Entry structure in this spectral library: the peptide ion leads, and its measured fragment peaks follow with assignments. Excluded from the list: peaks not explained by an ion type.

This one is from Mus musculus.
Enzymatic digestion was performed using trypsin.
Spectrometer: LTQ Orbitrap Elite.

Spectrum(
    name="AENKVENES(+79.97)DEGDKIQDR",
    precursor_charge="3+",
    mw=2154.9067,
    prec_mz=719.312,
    masses=[173.092, 175.119, 201.087, 226.083, 243.145, 244.093, 290.146, 315.130, 330.195, 342.213, 416.220, 418.205, 443.225, 471.736, 480.742, 524.283, 531.289, 542.294, 572.766, 637.286, 654.314, 659.384, 671.337, 686.651, 694.310, 713.634, 758.831, 808.364, 831.432, 872.414, 929.433, 960.474, 1075.502, 1098.471],
    heights=[11, 17, 10, 3, 9, 3, 5, 5, 8, 4, 7, 13, 4, 5, 12, 3, 18, 9, 6, 5, 4, 9, 4, 100, 6, 4, 16, 15, 7, 6, 4, 6, 4, 5],
    assignment=["a(2)", "y(1)", "b(2)", "int(EN-H2O)", "int(NK)", "int(EN)", "y(2)", "b(3)", "y(5)++", "int(NKV)", "y(7)++", "y(3)", "b(4)", "y(8)-H2O++", "y(8)++", "b(5)-H2O", "y(4)", "b(5)", "y(10)-H3PO4++", "y(11)-H3PO4++", "b(6)-NH3", "y(5)", "b(6)", "prec-H3PO4+++", "y(12)-H3PO4++", "prec-NH3+++", "y(13)-H3PO4++", "y(14)-H3PO4++", "y(7)", "y(15)-H3PO4++", "y(16)-H3PO4++", "y(8)", "y(9)", "b(10)-H3PO4"]
)
Estimated probability: 99%